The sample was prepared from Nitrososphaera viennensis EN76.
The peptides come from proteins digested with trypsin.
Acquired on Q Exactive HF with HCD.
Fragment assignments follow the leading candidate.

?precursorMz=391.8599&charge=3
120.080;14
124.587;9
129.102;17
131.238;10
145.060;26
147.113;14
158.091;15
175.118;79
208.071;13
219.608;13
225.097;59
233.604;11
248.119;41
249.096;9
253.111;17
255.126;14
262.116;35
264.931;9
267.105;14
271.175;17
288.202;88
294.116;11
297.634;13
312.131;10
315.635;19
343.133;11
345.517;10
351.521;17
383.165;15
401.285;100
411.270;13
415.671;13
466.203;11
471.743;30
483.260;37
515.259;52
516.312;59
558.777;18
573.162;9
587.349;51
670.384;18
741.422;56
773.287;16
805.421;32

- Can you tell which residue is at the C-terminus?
  R = arginine.

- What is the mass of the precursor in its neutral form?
  (m/z − 1.00728) × 3 = 1172.558 Da.

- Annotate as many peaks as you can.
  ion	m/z
y3	401.285
y2	288.202
y1	175.118
internal SH	225.097
y4	516.312
y7-CH4SO	741.422
y9++	515.259
y5	587.349
y9-CH4SO++	483.260
y7	805.421
y8++	471.743
b2	145.060
y6-CH4SO	670.384
y10++	558.777
y2-NH3	271.175
b8	773.287
y1-NH3	158.091
internal SSHA	383.165
b6++	294.116
internal SSH	312.131

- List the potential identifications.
  GSSHAM(+15.99)ADILR
Conf.: 99%

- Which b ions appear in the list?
  b2, b6 and b8.

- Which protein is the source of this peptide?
  DUF373 family protein (NVIE_017130, A0A060HR39), residues 318 to 328.

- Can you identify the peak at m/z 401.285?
  m/z 401.285 represents y3, namely the last 3 residues (ILR), charge 1+.

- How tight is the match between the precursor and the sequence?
  Calculation gives m/z 391.8609, hence an error of -2.5 ppm.